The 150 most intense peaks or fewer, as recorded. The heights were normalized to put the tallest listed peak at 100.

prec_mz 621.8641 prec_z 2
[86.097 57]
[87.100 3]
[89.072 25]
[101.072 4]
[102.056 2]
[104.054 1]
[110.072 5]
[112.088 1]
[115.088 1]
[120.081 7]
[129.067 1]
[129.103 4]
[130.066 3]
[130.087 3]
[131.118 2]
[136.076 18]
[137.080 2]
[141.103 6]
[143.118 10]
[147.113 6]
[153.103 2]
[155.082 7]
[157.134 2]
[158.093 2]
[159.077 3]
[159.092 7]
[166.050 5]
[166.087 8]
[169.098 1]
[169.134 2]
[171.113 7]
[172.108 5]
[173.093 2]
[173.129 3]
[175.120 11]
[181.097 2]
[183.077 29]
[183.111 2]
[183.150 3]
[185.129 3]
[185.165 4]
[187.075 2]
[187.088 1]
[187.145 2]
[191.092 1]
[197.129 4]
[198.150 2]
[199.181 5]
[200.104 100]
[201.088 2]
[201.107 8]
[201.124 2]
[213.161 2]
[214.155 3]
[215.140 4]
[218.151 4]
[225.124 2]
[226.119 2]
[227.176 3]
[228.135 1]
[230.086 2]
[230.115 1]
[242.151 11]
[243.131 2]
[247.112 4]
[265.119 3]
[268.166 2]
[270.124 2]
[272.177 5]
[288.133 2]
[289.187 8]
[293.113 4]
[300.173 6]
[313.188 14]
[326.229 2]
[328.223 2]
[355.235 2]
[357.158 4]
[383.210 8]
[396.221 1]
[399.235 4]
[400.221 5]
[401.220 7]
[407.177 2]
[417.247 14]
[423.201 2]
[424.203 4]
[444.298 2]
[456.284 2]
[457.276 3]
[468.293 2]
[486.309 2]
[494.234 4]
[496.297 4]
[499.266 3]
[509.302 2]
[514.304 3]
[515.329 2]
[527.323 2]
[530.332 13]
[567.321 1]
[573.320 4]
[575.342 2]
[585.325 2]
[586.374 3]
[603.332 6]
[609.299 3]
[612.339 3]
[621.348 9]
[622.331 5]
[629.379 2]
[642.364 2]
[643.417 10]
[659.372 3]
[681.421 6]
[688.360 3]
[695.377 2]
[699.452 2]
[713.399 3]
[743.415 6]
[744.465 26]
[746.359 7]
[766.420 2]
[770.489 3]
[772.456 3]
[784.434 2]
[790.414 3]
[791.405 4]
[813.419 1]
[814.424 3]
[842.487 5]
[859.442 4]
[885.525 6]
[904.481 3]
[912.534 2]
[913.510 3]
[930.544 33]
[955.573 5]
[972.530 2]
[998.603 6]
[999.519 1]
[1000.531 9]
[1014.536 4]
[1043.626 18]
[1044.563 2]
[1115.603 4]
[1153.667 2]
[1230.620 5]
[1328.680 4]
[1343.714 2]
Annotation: 147.11 y1, 218.15 y2, 289.19 y3, 417.25 y4, 530.33 y5, 643.42 y6, 744.47 y7, 930.54 y8, 1043.63 y9, 200.10 b2, 313.19 b3, 499.27 b4, 713.40 b6, 129.10 y1-H2O, 130.09 y1-NH3, 201.12 y2-NH3, 399.24 y4-H2O, 400.22 y4-NH3, 912.53 y8-H2O, 913.51 y8-NH3, 1153.67 y10-H2O, 183.08 b2-NH3, 172.11 a2, 187.15 int TL-CO, 197.13 int TL-H2O, 199.18 int LI-CO, 214.16 int QI-CO, 215.14 int TL, 227.18 int LI, 242.15 int QI, 270.12 int WT-H2O, 272.18 int IW-CO, 288.13 int WT, 300.17 int IW, 328.22 int TLI, 355.24 int LIQ, 383.21 int IWT-H2O, 401.22 int IWT, 456.28 int TLIQ, 514.30 int IWTL, 86.10 imm. L/I, 101.07 imm. Q, 159.09 imm. W, 87.10 imm. L/I+i, 201.11 b2+i
Proposed sequence: AQIWTLIQAAK [99%]
Mods: none | Formula: C58H95N15O15 | Calculated mass: 1241.7132 Da | Precursor error: +0.4 ppm | Intensity explained: 55% | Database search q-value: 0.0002 | Protein match: Aerobic cobaltochelatase subunit CobN (cobN, A0ABY3Z2L9) | Residues: 638-648 | Neutral mass: 1241.714 Da | Order taken from the database: A1-Q2

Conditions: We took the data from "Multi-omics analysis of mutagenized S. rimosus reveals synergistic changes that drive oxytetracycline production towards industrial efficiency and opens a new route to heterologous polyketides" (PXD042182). The analysed material came from Streptomyces rimosus subsp. rimosus. Recorded for this sample: material: cells. Digestion: trypsin. The mass spectrometer was Q Exactive HF. Note that fragments of known charge are reported as if singly charged.